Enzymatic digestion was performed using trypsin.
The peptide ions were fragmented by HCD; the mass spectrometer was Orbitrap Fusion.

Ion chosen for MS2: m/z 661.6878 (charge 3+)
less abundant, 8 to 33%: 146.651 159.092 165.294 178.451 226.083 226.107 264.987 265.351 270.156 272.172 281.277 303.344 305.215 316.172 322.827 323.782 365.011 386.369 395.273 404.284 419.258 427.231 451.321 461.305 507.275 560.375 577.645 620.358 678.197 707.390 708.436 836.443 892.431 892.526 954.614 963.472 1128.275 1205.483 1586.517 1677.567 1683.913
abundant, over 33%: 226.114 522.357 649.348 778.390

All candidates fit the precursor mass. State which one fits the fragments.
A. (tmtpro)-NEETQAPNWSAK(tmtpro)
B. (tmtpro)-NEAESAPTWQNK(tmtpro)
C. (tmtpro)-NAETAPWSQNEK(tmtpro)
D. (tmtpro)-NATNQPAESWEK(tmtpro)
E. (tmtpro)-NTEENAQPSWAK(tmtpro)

Option: E; peptide: (tmtpro)-NTEENAQPSWAK(tmtpro). Matching b and y ions: 4 for A, 2 for B, 2 for C, 2 for D and 9 for E.

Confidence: high
Ion assignments: {"522.357": "y2", "649.348": "b3", "778.390": "b4", "419.258": "b1", "451.321": "y1", "159.092": "imm(W)", "305.215": "whole tag", "708.436": "y3", "892.526": "y5", "963.472": "b6", "892.431": "b5"}